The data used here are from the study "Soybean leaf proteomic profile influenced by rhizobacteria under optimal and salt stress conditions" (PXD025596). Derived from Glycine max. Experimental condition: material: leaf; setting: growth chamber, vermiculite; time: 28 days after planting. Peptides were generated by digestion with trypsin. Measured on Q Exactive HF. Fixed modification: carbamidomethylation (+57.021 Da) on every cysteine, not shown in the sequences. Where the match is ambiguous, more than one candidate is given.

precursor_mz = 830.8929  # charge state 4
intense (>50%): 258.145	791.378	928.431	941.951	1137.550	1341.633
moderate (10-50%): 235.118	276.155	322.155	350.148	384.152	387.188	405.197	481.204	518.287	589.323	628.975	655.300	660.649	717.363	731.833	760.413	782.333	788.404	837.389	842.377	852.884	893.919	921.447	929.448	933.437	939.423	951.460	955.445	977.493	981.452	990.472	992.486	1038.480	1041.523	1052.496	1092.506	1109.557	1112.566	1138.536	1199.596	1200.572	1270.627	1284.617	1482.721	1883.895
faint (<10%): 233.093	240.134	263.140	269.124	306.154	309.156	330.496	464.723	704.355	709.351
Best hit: YWAPHPQTGVFGPPGGGDQTASAIHSDALEEK 99%
Elemental formula: C148H214N40O48
Monoisotopic mass: 3319.5534 Da
Error: -3.3 ppm
Explained intensity: 74%
Organism: Glycine max
Measured neutral mass: 3319.542 Da
Order not fixed by the main ion series: Y1-W2, A3-H5, P6-T8, P14-T20, E31-K32
Fragment assignments: PH internal = 235.118, y2-H2O = 258.145, PGGG internal = 269.124, y2 = 276.155, GPPG internal = 309.156, a2 = 322.155, b2 = 350.148, PGGGD internal = 384.152, y3-H2O = 387.188, y3 = 405.197, y8++ = 464.723, PPGGGD internal = 481.204, y4 = 518.287, y5 = 589.323, b5 = 655.300, y20+++ = 660.649, y6 = 704.355, y7 = 791.378, y8 = 928.431, y19-NH3++ = 933.437, y19++ = 941.951, b8 = 981.452, y20++ = 990.472, b9 = 1038.480, y9 = 1041.523, b21-H2O++ = 1052.496, y22++ = 1092.506, a10 = 1109.557, y10 = 1112.566, b10 = 1137.550, y11 = 1199.596, y12 = 1270.627, b11 = 1284.617, b12 = 1341.633, y14-NH3 = 1482.721